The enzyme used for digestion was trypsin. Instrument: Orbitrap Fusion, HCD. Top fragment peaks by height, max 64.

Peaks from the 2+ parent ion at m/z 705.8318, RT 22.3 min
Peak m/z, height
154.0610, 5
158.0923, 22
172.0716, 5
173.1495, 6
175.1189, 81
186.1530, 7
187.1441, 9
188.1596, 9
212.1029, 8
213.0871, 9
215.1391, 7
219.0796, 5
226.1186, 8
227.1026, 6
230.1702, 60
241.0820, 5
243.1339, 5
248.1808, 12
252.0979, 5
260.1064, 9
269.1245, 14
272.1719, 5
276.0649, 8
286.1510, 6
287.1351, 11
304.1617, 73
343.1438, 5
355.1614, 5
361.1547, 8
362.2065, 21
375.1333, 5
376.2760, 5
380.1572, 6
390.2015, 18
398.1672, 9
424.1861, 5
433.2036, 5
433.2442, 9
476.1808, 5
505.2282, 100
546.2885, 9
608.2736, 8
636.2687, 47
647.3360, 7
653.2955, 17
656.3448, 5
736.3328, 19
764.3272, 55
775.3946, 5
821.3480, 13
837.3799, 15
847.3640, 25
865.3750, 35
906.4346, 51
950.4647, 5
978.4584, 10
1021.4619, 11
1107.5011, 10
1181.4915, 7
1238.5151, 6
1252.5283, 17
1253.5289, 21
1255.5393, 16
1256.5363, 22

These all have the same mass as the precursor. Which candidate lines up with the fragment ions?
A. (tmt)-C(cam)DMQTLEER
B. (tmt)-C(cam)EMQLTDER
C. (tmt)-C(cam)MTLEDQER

It's A: (tmt)-C(cam)DMQTLEER. Count the b and y ions that match: 15 for A, 5 for B and 5 for C.

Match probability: 0.99
Assigned peaks: 158.0923 y1-NH3+; 175.1189 y1+; 187.1441 internal-TL-CO; 215.1391 internal-TL; 230.1702 tag ion; 243.1339 internal-LE; 260.1064 internal-MQ; 286.1510 y2-H2O+; 287.1351 y2-NH3+; 304.1617 y2+; 343.1438 internal-MQT-H2O; 361.1547 internal-MQT; 362.2065 a1+; 375.1333 internal-DMQ; 390.2015 b1+; 433.2036 y3+; 476.1808 internal-DMQT; 505.2282 b2+; 546.2885 y4+; 608.2736 a3+; 636.2687 b3+; 647.3360 y5+; 736.3328 a4+; 764.3272 b4+; 775.3946 y6+; 837.3799 a5+; 847.3640 b5-H2O+; 865.3750 b5+; 906.4346 y7+; 950.4647 a6+; 978.4584 b6+; 1021.4619 y8+; 1107.5011 b7+